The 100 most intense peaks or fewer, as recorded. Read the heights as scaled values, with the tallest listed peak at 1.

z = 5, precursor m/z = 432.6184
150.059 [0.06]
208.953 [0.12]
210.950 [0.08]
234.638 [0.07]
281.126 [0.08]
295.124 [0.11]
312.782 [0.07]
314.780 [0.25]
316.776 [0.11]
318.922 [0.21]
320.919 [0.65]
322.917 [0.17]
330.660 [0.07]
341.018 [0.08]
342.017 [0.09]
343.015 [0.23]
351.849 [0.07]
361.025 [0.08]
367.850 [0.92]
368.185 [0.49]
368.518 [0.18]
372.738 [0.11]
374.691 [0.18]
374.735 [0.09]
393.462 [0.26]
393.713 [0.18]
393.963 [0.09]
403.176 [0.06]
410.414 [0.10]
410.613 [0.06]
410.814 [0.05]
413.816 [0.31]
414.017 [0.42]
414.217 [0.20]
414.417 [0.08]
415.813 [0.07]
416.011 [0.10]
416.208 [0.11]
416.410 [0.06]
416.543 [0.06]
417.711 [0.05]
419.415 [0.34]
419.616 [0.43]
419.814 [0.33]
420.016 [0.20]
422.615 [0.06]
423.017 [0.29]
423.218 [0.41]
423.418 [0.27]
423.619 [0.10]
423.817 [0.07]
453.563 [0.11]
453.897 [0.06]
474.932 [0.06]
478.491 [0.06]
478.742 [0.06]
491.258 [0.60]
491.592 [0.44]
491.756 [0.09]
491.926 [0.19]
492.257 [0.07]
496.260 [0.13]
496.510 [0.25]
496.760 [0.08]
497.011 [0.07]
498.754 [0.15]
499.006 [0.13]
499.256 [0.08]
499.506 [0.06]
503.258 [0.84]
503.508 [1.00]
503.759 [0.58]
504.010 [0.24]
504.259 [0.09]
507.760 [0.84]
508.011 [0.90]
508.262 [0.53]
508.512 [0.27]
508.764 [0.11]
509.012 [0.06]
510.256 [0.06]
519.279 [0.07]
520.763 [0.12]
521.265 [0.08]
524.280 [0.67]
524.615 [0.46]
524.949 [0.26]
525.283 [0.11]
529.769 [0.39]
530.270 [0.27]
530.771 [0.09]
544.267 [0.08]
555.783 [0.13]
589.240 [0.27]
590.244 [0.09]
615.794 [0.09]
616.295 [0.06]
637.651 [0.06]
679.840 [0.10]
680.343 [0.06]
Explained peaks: {"150.059": "y1 +M", "507.760": "y8(2+)", "367.850": "y9(3+) +S", "615.794": "y10(2+) +E", "679.840": "y11(2+) +K", "453.563": "y11(3+)", "491.258": "y12(3+) +I", "524.280": "y13(3+) +V", "403.176": "b3 +MRD", "589.240": "b5 +GE", "295.124": "b5(2+)", "529.769": "b9(2+)", "637.651": "b16(3+)", "498.754": "y8-H2O(2+)", "520.763": "b9-H2O(2+)", "368.185": "y9(3+) M+1", "368.518": "y9(3+) M+2", "453.897": "y11(3+) M+1", "491.592": "y12(3+) M+1", "491.926": "y12(3+) M+2", "492.257": "y12(3+) M+3", "499.256": "y8-H2O(2+) M+1", "508.262": "y8(2+) M+1", "508.764": "y8(2+) M+2", "521.265": "b9-H2O(2+) M+1", "524.615": "y13(3+) M+1", "524.949": "y13(3+) M+2", "525.283": "y13(3+) M+3", "530.270": "b9(2+) M+1", "530.771": "b9(2+) M+2", "590.244": "b5 M+1", "616.295": "y10(2+) M+1", "680.343": "y11(2+) M+1"}
Sequence: MRDGEVIKESKQEHKDVM, probability 99%
Mods: none; Calculated mass: 2158.0511 Da; Precursor error: +2.1 ppm; Explained intensity: 39%; Protein: Glial fibrillary acidic protein (GFAP, P14136); Protein positions: 415-432; Species: Homo sapiens

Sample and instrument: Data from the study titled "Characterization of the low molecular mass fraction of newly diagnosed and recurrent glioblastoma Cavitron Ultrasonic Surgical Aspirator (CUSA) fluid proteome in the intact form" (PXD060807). Derived from Homo sapiens. CUSA fluid centrifuged and pooled; 50 µg protein diluted in 0.1% formic acid and filtered through a 10 kDa FASP device; filtrate lyophilized and analysed undigested by nanoLC C18, Orbitrap Elite positive ESI, top-20 CID DDA. Conditions of this sample: material: CUSA fluid from 5-ALA positive periphery; clinical group: newly diagnosed glioblastoma; extract: <10 kDa filtrate, intact peptides (FASP); pooling: pooled across patients. Protease: none. Spectra were acquired on LTQ Orbitrap Elite.